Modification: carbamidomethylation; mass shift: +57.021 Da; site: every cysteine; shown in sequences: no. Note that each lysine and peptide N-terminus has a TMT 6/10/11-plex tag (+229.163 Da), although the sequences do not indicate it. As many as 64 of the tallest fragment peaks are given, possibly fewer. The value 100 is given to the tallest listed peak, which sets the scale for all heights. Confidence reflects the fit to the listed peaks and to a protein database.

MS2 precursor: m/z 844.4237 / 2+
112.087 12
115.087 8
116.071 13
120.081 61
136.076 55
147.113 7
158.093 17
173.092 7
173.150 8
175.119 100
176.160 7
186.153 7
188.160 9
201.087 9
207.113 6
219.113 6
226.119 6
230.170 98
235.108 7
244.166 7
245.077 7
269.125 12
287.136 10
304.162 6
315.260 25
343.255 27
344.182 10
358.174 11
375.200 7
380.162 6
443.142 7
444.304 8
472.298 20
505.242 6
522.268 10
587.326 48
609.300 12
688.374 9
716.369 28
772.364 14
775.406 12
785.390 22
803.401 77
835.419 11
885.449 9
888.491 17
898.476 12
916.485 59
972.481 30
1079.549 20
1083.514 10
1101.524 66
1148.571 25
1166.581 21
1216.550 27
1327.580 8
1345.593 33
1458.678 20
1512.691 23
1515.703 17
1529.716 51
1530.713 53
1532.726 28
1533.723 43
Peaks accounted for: 175.12 [y1] | 304.16 [y2] | 375.20 [y3] | 522.27 [y4] | 609.30 [y5] | 772.36 [y6] | 885.45 [y7] | 972.48 [y8] | 1101.52 [y9] | 1216.55 [y10] | 1345.59 [y11] | 343.26 [b1] | 472.30 [b2] | 587.33 [b3] | 716.37 [b4] | 803.40 [b5] | 916.49 [b6] | 1079.55 [b7] | 1166.58 [b8] | 158.09 [y1-NH3] | 287.14 [y2-NH3] | 358.17 [y3-NH3] | 505.24 [y4-NH3] | 1083.51 [y9-H2O] | 1327.58 [y11-H2O] | 785.39 [b5-H2O] | 898.48 [b6-H2O] | 1148.57 [b8-H2O] | 315.26 [a1] | 444.30 [a2] | 688.37 [a4] | 775.41 [a5] | 888.49 [a6] | 835.42 [precursor-H2O^2] | 173.09 [AE-CO internal] | 201.09 [AE internal] | 207.11 [SF-CO internal] | 219.11 [FA internal] | 235.11 [SF internal] | 245.08 [ED internal] | 112.09 [imm(R-NH3)] | 120.08 [imm(F)] | 136.08 [imm(Y)] | 230.17 [cleaved tag]
Peptide matches:
#1 LEDESIYSFAER 0.99
PTMs: only the fixed ones; Calculated monoisotopic mass: 1686.8304 Da; Mass error: +1.5 ppm; Cleavages seen: 11 of 11; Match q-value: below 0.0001; From protein: Protoporphyrinogen oxidase (Ppox, Q9U8D0); Protein positions: 139-150; Species: Drosophila melanogaster

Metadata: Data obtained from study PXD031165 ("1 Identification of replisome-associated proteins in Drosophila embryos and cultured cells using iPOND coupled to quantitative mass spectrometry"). The biological material was derived from Drosophila melanogaster. Sample details: extract: iPOND streptavidin pull-down of EdU-labelled nascent chromatin; multiplexed conditions: EdU pulse and thymidine chase replicates. For digestion, trypsin was used. The data were collected using HCD fragmentation.